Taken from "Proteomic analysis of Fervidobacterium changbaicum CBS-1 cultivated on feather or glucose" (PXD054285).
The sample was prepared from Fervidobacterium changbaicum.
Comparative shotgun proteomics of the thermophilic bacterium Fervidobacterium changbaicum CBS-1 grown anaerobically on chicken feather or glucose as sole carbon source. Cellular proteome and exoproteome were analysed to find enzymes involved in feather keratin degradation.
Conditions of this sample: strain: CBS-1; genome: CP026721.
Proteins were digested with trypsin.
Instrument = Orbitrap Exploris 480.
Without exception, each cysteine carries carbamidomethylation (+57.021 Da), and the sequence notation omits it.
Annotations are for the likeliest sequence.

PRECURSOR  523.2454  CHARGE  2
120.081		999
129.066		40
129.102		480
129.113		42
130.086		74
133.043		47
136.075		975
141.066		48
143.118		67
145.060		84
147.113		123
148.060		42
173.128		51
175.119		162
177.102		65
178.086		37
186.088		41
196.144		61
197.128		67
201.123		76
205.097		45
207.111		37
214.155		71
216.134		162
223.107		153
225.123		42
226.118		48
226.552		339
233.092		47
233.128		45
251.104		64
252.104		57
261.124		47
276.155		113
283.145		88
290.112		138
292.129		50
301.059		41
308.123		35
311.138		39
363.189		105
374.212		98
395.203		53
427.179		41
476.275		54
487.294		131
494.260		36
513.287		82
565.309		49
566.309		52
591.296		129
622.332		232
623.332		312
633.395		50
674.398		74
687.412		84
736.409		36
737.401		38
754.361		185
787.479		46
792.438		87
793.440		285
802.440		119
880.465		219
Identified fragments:
| m/z | ion |
|---|---|
| 120.081 | Imm-F |
| 136.075 | Imm-Y |
| 145.060 | b_2 |
| 148.060 | y_1 |
| 276.155 | y_2 |
| 292.129 | b_3 |
| 363.189 | y_3 |
| 476.275 | y_4 |
| 591.296 | y_5 |
| 754.361 | y_6 |
Sequence: SGFYDLSKE (highly likely)
PTMs: none | Elemental formula: C47H68N10O17 | Calculated monoisotopic mass: 1044.4764 Da | Precursor mass error: -0.1 ppm | Matched intensity: 35% | Cleavages seen: 7 of 8 | Source protein: Aldo/keto reductase (CBS1_06085, A0ABX5QT99) | Location: 84-92 | Peptide ends: one end was not made by the enzyme | Residues whose order the peaks leave open: S1-G2